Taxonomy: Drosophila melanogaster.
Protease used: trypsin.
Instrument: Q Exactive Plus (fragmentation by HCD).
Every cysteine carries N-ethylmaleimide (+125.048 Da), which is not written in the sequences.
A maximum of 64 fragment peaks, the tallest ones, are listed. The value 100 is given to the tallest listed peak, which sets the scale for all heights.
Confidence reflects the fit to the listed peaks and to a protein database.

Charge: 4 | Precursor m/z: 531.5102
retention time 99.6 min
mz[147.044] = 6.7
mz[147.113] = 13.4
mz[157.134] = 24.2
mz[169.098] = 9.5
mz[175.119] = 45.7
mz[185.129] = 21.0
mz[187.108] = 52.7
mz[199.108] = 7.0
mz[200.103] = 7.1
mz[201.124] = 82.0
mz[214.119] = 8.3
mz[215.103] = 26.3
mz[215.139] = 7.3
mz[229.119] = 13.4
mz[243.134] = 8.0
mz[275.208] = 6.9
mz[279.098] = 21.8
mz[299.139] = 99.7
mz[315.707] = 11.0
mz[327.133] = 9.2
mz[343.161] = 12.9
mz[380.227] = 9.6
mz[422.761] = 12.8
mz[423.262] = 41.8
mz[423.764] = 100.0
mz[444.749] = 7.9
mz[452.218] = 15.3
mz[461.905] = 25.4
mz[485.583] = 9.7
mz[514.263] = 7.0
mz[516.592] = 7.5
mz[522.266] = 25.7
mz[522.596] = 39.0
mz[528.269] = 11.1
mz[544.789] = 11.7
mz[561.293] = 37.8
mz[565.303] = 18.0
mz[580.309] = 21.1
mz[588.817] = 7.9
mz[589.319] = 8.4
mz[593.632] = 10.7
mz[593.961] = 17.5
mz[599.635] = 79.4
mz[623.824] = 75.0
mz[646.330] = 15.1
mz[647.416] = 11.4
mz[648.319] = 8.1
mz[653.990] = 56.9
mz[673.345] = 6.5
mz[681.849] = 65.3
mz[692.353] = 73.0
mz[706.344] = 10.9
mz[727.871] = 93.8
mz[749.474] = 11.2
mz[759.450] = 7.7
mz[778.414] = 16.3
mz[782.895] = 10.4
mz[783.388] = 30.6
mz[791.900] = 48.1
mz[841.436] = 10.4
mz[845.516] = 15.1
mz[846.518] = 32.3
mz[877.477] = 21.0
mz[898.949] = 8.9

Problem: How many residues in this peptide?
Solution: The peptide is 18 residues long.

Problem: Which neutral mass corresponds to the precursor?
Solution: 2122.012 Da, from (m/z − 1.00728) × 4.

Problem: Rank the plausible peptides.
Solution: YYDVQAHSAAEEESVLRR (99%)

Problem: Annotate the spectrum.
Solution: {"y1": 175.12, "y5++": 315.71, "y6": 759.45, "y6++": 380.23, "y7++": 444.75, "y9++": 544.79, "y10++": 580.31, "y11++": 623.82, "y12++": 692.35, "y12+++": 461.91, "y13++": 727.87, "y13+++": 485.58, "y14++": 791.90, "y14+++": 528.27, "y15++": 841.44, "y15+++": 561.29, "y16++": 898.95, "y16+++": 599.64, "y17+++": 653.99, "b2": 327.13, "y14-H2O++": 782.90, "y14-NH3++": 783.39, "a2": 299.14, "int SV-H2O": 169.10, "int SV": 187.11, "int QA": 200.10, "int DV": 215.10, "int YD": 279.10, "int DVQ": 343.16}
Likely co-fragmented peptide: AIVNVIGM[Oxidation]TK, 2+, precursor 531.30. Ions: y1 147.11, b2 185.13, y4 452.22, y5 565.30, y7 778.41, y8 877.48